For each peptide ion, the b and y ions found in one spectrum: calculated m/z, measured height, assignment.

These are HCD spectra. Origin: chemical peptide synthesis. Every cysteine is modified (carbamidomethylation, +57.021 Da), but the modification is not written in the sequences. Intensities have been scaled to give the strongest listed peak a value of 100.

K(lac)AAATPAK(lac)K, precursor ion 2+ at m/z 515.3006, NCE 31
(147.113 | 25) [y1]
(258.145 | 8) [b5^2]
(272.160 | 60) [b2]
(343.198 | 67) [b3]
(344.205 | 12) [y6^2]
(347.229 | 20) [y2]
(414.235 | 12) [b4]
(418.266 | 4) [y3]
(612.335 | 4) [b6]
(616.366 | 26) [y5]
(683.372 | 3) [b7]
(687.404 | 27) [y6]
(758.441 | 100) [y7]
(829.478 | 41) [y8]
(883.488 | 1) [b8]

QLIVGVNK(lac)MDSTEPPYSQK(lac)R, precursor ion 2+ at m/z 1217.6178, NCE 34
(175.119 | 7) [y1]
(242.150 | 20) [b2]
(355.234 | 19) [b3]
(375.235 | 4) [y2]
(454.302 | 2) [b4]
(503.294 | 4) [y3]
(511.324 | 3) [b5]
(590.326 | 9) [y4]
(610.392 | 1) [b6]
(753.389 | 1) [y5]
(850.442 | 8) [y6]
(947.495 | 100) [y7]
(1076.537 | 10) [y8]
(1153.589 | 1) [y19^2]
(1177.585 | 5) [y9]
(1264.617 | 19) [y10]
(1379.644 | 12) [y11]
(1510.684 | 16) [y12]
(1710.800 | 4) [y13]
(1824.843 | 10) [y14]
(1923.912 | 2) [y15]
(1980.933 | 9) [y16]

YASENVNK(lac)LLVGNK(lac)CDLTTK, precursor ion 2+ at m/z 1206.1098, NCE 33
(147.113 | 56) [y1]
(235.108 | 63) [b2]
(248.160 | 58) [y2]
(322.140 | 37) [b3]
(349.208 | 100) [y3]
(451.182 | 14) [b4]
(462.292 | 90) [y4]
(565.225 | 38) [b5]
(577.319 | 50) [y5]
(664.294 | 82) [b6]
(778.337 | 20) [b7]
(978.453 | 82) [b8]
(1091.537 | 81) [b9]
(1108.530 | 80) [y9]
(1204.621 | 32) [b10]
(1303.689 | 18) [b11]

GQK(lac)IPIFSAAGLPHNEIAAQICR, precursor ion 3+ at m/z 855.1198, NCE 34
(175.119 | 4) [y1]
(186.087 | 11) [b2]
(386.203 | 100) [b3]
(472.266 | 1) [b8^2]
(499.287 | 5) [b4]
(596.340 | 1) [b5]
(709.424 | 1) [b6]
(739.880 | 1) [y13^2]
(856.493 | 1) [b7]
(943.525 | 1) [b8]
(960.493 | 1) [y8]
(994.534 | 1) [b19^2]
(1115.105 | 1) [b21^2]
(1478.753 | 4) [y13]

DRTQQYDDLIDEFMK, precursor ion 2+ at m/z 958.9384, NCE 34
(147.113 | 41) [y1]
(272.135 | 6) [b2]
(278.153 | 39) [y2]
(373.183 | 9) [b3]
(425.222 | 23) [y3]
(501.242 | 10) [b4]
(511.712 | 6) [b8^2]
(554.264 | 20) [y4]
(568.254 | 6) [b9^2]
(629.300 | 17) [b5]
(669.291 | 16) [y5]
(782.375 | 5) [y6]
(792.363 | 12) [b6]
(895.459 | 5) [y7]
(901.425 | 3) [y14^2]
(907.390 | 41) [b7]
(1010.486 | 5) [y8]
(1022.417 | 100) [b8]
(1135.501 | 57) [b9]
(1248.585 | 20) [b10]
(1363.612 | 57) [b11]
(1492.655 | 33) [b12]
(1639.724 | 10) [b13]
(1770.764 | 4) [b14]

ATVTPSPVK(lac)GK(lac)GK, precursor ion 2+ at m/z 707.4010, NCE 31
(147.113 | 4) [y1]
(173.092 | 19) [b2]
(204.134 | 9) [y2]
(272.160 | 10) [b3]
(373.208 | 33) [b4]
(380.732 | 1) [y6^2]
(404.250 | 4) [y3]
(429.258 | 28) [y7^2]
(461.272 | 19) [y4]
(470.261 | 1) [b5]
(472.774 | 6) [y8^2]
(505.779 | 1) [b10^2]
(521.301 | 49) [y9^2]
(557.293 | 1) [b6]
(571.824 | 18) [y10^2]
(634.348 | 1) [b12^2]
(661.388 | 16) [y5]
(753.414 | 1) [b8]
(760.456 | 2) [y6]
(857.509 | 39) [y7]
(944.541 | 16) [y8]
(953.530 | 1) [b9]
(1010.552 | 1) [b10]
(1041.594 | 100) [y9]
(1142.642 | 19) [y10]
(1210.668 | 1) [b11]
(1241.710 | 4) [y11]